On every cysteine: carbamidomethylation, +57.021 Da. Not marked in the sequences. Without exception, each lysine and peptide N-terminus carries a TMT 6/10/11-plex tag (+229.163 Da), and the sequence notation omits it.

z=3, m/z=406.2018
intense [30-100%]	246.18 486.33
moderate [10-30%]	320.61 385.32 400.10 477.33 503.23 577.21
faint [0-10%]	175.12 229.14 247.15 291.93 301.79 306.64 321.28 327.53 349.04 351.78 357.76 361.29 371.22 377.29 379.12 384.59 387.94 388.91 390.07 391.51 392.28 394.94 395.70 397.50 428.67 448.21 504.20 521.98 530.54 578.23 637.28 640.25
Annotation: {"175.12": "y1 +R", "246.18": "y2 +A", "448.21": "y4 +SD", "577.21": "y5 +E", "357.76": "y6++ +H", "503.23": "b3 +MAA", "320.61": "b4++ +H", "385.32": "b5++ +E", "486.33": "b7++ +SD", "521.98": "b8++ +A", "477.33": "b7-H2O++", "504.20": "b3 iso1", "578.23": "y5 iso1"}
First choice: MAAHESDAR [99%]
PTMs: only the fixed ones; Monoisotopic mass: 1215.5869 Da; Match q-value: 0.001; Neutral mass: 1215.584 Da; Peptide ends: one end was not made by the enzyme; Stretches of unproven order: M1-A3, S6-D7

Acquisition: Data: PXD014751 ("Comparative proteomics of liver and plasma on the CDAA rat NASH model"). Material from Rattus norvegicus was analysed. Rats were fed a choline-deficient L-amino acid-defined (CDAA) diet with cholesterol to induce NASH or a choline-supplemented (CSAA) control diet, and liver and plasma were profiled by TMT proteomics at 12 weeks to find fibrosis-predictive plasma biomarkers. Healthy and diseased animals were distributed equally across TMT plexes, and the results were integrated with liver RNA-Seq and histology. Sample conditions: strain: Han Wistar (RjHan:WI); time: 12 weeks on diet; diet: CDAA and CSAA animals mixed in one TMT plex. Peptides were generated by digestion with trypsin. The spectra come from Orbitrap Fusion Lumos, and fragmentation was by CID. Low-resolution MS/MS; allow 0.5 m/z on fragment masses.